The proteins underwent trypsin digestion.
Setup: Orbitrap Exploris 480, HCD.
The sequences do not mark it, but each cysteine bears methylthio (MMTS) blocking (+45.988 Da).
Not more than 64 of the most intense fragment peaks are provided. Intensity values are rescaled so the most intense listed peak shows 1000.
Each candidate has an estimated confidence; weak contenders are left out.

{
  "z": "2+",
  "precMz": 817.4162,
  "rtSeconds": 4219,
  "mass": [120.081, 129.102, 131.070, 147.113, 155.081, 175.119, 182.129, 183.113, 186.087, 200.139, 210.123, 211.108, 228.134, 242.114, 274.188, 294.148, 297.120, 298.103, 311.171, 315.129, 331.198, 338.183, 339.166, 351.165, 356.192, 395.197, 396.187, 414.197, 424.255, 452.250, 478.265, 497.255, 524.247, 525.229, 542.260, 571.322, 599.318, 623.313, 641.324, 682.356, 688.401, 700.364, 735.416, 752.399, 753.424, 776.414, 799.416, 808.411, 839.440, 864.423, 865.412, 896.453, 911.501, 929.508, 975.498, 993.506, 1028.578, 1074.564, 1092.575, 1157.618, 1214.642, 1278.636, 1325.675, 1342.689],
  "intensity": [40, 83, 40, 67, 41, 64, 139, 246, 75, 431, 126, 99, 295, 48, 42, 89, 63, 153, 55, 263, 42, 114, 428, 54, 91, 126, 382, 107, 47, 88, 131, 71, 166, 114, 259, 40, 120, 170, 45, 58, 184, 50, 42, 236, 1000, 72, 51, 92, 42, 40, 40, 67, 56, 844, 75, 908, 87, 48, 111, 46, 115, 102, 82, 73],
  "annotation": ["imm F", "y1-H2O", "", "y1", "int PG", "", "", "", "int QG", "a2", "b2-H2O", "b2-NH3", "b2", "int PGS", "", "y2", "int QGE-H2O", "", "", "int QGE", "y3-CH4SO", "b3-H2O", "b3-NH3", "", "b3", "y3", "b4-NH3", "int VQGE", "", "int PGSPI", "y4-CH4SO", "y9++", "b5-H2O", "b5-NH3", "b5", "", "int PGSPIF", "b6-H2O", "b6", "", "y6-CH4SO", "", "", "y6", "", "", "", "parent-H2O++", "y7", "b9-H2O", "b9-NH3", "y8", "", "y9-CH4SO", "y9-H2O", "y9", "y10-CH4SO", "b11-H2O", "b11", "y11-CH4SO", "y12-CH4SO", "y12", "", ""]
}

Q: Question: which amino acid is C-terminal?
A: Lysine, i.e. K.

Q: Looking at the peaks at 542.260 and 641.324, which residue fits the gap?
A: The observed gap, 99.064, agrees with the residue mass of valine (V), 99.068.

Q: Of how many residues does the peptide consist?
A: 15 residues.

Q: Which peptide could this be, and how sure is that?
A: QVQGEVPGSPIFTM[Oxidation]K, probability 99%

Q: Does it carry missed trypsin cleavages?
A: The peptide contains none.

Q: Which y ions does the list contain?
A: y1, y2, y3, y6, y7, y8, y9 and y12.

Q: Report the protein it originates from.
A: Uncharacterized protein (AXG93_399s1250, A0A176WL04), residues 248 to 262.

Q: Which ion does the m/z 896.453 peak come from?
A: For m/z 896.453, the assignment is y8: the last 8 residues (GSPIFTMK), charge 1+.